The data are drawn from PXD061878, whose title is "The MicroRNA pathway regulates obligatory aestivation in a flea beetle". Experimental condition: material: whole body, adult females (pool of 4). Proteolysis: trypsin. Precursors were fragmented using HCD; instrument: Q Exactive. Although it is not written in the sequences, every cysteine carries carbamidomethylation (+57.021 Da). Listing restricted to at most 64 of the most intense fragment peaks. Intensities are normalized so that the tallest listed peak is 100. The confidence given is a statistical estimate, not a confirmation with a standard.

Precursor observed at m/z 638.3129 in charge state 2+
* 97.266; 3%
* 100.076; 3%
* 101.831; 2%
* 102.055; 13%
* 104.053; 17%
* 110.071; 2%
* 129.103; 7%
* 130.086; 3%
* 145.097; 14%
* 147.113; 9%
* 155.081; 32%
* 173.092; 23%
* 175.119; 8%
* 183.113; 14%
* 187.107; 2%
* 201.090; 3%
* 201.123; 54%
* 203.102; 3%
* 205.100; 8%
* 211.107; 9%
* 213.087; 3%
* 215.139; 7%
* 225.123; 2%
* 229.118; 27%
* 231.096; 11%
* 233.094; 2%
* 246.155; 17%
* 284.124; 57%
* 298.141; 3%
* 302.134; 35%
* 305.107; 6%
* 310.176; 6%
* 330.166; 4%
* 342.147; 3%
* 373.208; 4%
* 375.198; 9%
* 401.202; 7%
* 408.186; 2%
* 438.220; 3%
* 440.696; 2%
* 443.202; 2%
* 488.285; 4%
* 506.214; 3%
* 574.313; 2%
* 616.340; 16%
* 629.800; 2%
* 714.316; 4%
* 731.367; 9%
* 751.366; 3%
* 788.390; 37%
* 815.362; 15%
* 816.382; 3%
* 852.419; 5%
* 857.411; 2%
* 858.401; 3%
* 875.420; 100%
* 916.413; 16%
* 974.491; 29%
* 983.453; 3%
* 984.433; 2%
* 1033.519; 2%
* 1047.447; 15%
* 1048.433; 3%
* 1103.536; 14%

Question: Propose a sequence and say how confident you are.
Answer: ATEVSGDQLEAR
Certainty: near certain, 99%

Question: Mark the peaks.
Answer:
  875.420 y8
  284.124 b3-H2O
  788.390 y7
  302.134 b3
  155.081 b2-H2O
  974.491 y9
  173.092 b2
  246.155 y2
  616.340 y5
  145.097 a2
  1103.536 y10
  102.055 imm. E
  231.096 internal-TE
  731.367 y6
  375.198 y3
  175.119 y1
  401.202 b4
  330.166 internal-TEV
  488.285 y4
  373.208 a4
  203.102 internal-TE-CO
  213.087 internal-TE-H2O
  858.401 y8-NH3
  857.411 y8-H2O
  629.800 precursor-NH3²⁺
  187.107 internal-VS
Likely interfering peptide: EVMTTM[Oxidation]EQYK (2+), giving y1 147.113, b2 229.118, y2 310.176, y5 714.316, y6 815.362, y7 916.413, y8 1047.447